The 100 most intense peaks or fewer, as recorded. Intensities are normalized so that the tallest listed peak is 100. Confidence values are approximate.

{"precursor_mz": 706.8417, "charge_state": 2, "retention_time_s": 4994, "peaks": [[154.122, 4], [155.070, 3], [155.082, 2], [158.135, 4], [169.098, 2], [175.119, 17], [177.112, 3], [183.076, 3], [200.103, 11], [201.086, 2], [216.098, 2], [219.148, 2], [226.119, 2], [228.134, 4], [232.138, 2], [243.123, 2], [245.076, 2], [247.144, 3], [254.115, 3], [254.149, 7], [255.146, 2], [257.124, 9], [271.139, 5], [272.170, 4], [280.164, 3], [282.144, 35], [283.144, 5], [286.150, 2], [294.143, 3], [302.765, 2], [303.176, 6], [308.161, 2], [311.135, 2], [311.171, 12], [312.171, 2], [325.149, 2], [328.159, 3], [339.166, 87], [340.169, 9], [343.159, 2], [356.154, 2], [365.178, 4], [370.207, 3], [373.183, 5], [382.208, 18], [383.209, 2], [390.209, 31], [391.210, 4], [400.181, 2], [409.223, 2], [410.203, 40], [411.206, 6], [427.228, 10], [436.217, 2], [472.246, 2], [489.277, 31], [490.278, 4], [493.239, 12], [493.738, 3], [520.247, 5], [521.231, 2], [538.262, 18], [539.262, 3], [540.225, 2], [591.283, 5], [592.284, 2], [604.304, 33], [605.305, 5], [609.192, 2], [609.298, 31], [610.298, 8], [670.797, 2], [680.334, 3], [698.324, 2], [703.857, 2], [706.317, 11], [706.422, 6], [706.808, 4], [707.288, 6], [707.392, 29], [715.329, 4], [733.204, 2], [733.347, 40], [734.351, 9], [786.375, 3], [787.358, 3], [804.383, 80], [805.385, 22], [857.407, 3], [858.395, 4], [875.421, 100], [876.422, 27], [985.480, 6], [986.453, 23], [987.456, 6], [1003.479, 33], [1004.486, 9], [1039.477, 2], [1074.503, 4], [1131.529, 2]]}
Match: [-17.0265]-QGLGAQAAEDVSQR
Probability: 0.99
Molecular formula: C57H93N19O23
Error: -0.2 ppm
Matched intensity: 85%
Cleavages seen: 11 of 13
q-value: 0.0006
Stretches of unproven order: Q1-L3
Interpreted peaks: y8 at 875.42; b4 at 339.17; y7 at 804.38; b5 at 410.20; y6 at 733.35; b3 at 282.14; y5 at 604.30; y9 at 1003.48; y4 at 489.28; b7 at 609.30; y3 at 390.21; y8 isotope at 876.42; y9-17 at 986.45; y7 isotope at 805.39; a5 at 382.21; b6 at 538.26; y1 at 175.12; a4 at 311.17; y9-18^2 at 493.24; int AQ at 200.10; y9 isotope at 1004.49; y6 isotope at 734.35; int GAQ at 257.12; b4 isotope at 340.17; b7 isotope at 610.30; a3 at 254.15; y9-17 isotope at 987.46; y2 at 303.18; b5 isotope at 411.21; b6-18 at 520.25; y5 isotope at 605.31; int AQA at 271.14; y3-17 at 373.18; b7-18 at 591.28; y4 isotope at 490.28; y8-17 at 858.40; y6-18 at 715.33; y3 isotope at 391.21; int GLG at 228.13; b8 at 680.33; y8-18 at 857.41; b6 isotope at 539.26; y7-18 at 786.38; int AE-18 at 183.08; y7-17 at 787.36; int LGAQ at 370.21; y9-18^2 isotope at 493.74; int GAQA at 328.16; b7-18 isotope at 592.28; int SQ at 216.10; y4-17 at 472.25; y11 at 1131.53; y2-17 at 286.15; b6-17 at 521.23; int QAAE at 400.18; a4 isotope at 312.17; a5 isotope at 383.21; int ED at 245.08; prec-17^2 at 698.32; int AE at 201.09

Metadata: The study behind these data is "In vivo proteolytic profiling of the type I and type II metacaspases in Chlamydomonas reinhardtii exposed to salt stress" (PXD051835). organism=Chlamydomonas reinhardtii. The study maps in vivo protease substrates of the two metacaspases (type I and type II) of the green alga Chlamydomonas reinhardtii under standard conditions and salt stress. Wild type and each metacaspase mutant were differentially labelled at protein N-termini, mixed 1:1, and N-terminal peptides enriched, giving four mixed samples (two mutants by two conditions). Proteins were digested with trypsin. MS2 spectra: HCD, acquired on Q Exactive HF.